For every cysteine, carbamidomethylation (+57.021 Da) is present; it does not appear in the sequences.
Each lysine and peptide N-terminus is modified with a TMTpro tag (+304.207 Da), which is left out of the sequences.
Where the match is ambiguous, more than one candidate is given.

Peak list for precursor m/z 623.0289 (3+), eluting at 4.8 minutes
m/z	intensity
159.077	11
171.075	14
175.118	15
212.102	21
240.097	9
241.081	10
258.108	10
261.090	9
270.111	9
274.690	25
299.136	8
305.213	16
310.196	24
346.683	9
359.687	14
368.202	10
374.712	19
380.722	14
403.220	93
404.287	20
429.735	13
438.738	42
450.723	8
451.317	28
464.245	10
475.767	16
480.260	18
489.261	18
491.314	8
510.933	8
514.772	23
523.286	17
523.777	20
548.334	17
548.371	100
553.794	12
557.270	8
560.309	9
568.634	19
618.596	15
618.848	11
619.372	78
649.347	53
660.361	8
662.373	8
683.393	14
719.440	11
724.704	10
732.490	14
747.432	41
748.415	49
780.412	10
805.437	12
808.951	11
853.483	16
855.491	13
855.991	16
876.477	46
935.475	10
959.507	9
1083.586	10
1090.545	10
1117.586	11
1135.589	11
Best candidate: TGGEVGATSALAPK
ID confidence: 99%
PTMs: only the fixed ones
Elemental formula: C69[13C]14H141N17[15N]4O26
Monoisotopic mass: 1866.0708 Da
Precursor error: -3.2 ppm
Intensity explained: 30%
Bond coverage: 7 of 13
Protein: Large ribosomal subunit protein uL11 (RPL12, P30050)
Residues: 18-31
Taxon: Homo sapiens
Precursor neutral mass: 1866.065 Da
Cleavage: one end was not made by the enzyme
Residues whose order the peaks leave open: T1-E4, T8-A10, L11-A12
Fragment assignments:
mz,ion
548.371,y2
649.347,b4
748.415,b5
876.477,b7
451.317,y1
274.690,y2^2+
305.213,whole tag
732.490,y4
805.437,b6
1135.589,b10
1117.586,b10-H2O
959.507,b8-H2O

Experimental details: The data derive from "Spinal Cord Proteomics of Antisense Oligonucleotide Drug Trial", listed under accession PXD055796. The sample derives from Homo sapiens. The sample: run type: fraction series; material: spinal cord tissue; extract: high-pH reversed-phase peptide fraction; fraction: 86. The protease here was trypsin. The peptide ions were fragmented by HCD; the mass spectrometer was Orbitrap Astral.